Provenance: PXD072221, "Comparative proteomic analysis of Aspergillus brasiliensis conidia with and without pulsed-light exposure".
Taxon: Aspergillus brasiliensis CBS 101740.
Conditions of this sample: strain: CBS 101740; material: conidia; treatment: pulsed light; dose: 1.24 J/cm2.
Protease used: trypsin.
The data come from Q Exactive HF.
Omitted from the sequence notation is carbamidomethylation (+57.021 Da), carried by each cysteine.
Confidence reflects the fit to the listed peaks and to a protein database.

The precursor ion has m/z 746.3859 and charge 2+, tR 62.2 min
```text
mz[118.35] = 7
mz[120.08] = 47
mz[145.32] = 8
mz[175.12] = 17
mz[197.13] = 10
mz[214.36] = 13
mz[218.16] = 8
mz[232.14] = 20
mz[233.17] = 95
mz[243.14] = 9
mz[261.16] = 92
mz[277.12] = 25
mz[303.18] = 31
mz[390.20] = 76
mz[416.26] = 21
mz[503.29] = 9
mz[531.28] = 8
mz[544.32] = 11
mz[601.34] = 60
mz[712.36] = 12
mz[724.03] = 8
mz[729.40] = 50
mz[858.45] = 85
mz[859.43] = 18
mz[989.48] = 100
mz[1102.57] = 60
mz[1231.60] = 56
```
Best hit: IFELMEQGQIAGR - 99%
Mods: none
Calculated monoisotopic mass: 1490.7551 Da
Precursor mass error: +1.4 ppm
Matched intensity: 88%
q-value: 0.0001
Protein match: alcohol dehydrogenase (ASPBRDRAFT_58052, A0A1L9UAX2)
Species: Aspergillus brasiliensis
Measured neutral mass: 1490.757 Da
Order not shown by the fragments: I1-F2
Identified fragments: Imm-F (120.08), y1 (175.12), y2 (232.14), a2 (233.17), b2 (261.16), FE internal (277.12), y3 (303.18), b3 (390.20), y4 (416.26), y5 (544.32), y6 (601.34), y7 (729.40), y8 (858.45), y9 (989.48), y10 (1102.57), y11 (1231.60)